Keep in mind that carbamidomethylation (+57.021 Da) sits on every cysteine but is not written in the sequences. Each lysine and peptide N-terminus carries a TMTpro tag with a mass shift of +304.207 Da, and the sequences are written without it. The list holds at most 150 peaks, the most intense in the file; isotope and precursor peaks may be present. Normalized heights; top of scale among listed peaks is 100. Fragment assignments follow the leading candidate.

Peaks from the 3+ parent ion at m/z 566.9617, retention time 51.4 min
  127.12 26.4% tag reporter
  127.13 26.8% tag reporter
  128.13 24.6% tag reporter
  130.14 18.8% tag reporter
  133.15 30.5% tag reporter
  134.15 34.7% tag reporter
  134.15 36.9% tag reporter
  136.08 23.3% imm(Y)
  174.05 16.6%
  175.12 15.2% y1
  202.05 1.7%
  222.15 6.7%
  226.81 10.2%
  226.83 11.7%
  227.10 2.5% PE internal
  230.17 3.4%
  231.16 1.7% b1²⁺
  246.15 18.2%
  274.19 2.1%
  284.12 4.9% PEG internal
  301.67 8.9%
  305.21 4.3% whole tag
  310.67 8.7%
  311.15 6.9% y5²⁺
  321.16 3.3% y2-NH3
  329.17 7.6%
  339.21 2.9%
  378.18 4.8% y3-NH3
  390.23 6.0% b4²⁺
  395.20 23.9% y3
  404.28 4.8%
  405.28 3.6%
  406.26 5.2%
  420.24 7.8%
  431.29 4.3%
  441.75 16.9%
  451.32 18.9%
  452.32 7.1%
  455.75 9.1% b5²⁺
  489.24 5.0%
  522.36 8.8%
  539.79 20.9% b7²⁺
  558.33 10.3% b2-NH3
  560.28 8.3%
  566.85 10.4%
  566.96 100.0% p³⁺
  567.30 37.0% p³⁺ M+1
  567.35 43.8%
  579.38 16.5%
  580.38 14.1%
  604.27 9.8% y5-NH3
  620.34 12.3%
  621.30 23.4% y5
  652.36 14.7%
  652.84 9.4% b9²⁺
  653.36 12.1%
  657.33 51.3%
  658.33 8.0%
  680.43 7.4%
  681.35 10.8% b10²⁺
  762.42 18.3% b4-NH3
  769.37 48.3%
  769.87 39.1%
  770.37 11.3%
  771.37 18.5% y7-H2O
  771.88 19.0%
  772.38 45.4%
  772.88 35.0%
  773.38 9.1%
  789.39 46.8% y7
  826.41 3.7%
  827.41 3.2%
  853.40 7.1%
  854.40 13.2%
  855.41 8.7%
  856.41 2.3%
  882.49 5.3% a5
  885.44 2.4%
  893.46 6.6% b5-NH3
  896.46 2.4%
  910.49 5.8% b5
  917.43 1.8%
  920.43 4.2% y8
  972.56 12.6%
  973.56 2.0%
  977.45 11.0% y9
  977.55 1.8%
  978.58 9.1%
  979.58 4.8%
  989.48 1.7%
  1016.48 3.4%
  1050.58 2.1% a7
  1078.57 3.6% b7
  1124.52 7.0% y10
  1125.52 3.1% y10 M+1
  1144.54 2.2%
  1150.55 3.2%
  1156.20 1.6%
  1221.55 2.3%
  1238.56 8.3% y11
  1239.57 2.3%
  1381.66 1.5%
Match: RNFGMPAPEGYR (prob. 99%)
Elemental formula: C69[13C]7H116N20[15N]2O20S; Monoisotopic mass: 1697.8632 Da; Backbone bonds with an ion: 9 of 11; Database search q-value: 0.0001; Observed mass: 1697.863 Da

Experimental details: Cleavage enzyme: trypsin. What were the spectra measured on? Orbitrap Fusion Lumos.